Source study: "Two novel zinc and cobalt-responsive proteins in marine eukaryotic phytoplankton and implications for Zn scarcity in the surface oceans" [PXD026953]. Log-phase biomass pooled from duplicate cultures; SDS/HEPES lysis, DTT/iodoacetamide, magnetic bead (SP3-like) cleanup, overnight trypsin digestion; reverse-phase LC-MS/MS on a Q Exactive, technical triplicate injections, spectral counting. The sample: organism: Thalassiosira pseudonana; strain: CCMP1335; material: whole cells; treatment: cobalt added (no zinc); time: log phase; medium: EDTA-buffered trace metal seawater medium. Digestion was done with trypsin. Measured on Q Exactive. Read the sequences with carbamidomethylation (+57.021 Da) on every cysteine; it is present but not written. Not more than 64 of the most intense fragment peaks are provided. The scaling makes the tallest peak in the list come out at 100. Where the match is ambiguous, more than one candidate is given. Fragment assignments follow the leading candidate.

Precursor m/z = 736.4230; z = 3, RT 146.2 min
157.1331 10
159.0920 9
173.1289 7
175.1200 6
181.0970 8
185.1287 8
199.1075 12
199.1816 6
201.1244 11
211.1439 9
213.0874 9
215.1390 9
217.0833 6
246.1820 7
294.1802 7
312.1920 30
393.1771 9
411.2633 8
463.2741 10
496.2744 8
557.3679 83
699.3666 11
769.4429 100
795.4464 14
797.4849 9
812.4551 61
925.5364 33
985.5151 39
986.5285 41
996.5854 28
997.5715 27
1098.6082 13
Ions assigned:
mz,ion
246.1820,y2
557.3679,y5
769.4429,y7
985.5151,y9
1098.6082,y10
199.1075,b2
312.1920,b3
699.3666,b8
812.4551,b9
925.5364,b10
996.5854,b11
181.0970,b2-H2O
294.1802,b3-H2O
157.1331,internal IA-CO
173.1289,internal LS-CO
185.1287,internal IA
201.1244,internal LS
211.1439,internal PI
213.0874,internal PD
215.1390,internal TL
217.0833,internal SE
411.2633,internal PTLV
Peptide call: TPIATASGLLALLSEPDPTLVK
Estimated confidence: firm
Monoisotopic mass: 2206.2461 Da; Mass error: +0.5 ppm; Matched intensity: 79%; Backbone bonds with an ion: 11 of 21; Measured neutral mass: 2206.247 Da; Order not shown by the fragments: T1-P2, A4-G8, S14-E15, P16-D17, P18-L20, V21-K22